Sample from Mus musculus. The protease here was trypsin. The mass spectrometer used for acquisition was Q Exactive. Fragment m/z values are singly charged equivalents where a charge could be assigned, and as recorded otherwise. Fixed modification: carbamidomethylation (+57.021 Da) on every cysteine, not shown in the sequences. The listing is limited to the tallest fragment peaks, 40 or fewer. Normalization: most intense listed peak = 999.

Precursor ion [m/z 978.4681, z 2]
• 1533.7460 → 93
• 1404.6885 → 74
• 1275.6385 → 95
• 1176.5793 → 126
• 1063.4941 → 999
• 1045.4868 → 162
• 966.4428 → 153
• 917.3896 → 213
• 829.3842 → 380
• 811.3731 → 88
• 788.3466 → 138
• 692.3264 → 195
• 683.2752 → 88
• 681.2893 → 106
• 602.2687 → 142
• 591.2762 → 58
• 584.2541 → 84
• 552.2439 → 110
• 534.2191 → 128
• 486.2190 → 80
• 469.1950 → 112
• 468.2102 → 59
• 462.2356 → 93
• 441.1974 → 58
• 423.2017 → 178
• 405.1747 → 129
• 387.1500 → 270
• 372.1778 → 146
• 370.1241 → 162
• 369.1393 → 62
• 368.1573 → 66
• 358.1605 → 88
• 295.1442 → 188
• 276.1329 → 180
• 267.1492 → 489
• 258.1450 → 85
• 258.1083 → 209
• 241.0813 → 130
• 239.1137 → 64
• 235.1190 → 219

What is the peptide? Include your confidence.
1. FFQEEVIPHHTEWEK (very strong)

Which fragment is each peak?
235.1190 [int. PH] | 239.1137 [int. HT] | 258.1083 [int. QE] | 258.1450 [y2-H2O] | 267.1492 [a2] | 276.1329 [int. FQ] | 295.1442 [b2] | 358.1605 [int. EEV] | 368.1573 [int. HTE] | 369.1393 [int. QEE-H2O] | 372.1778 [int. PHH] | 387.1500 [int. QEE] | 405.1747 [int. FQE] | 423.2017 [b3] | 462.2356 [y3] | 486.2190 [int. QEEV] | 534.2191 [int. FQEE] | 552.2439 [b4] | 591.2762 [y4] | 602.2687 [int. PHHTE] | 681.2893 [b5] | 692.3264 [y5] | 788.3466 [int. PHHTEW] | 811.3731 [y6-H2O] | 829.3842 [y6] | 966.4428 [y7] | 1045.4868 [y8-H2O] | 1063.4941 [y8] | 1176.5793 [y9] | 1275.6385 [y10] | 1404.6885 [y11] | 1533.7460 [y12]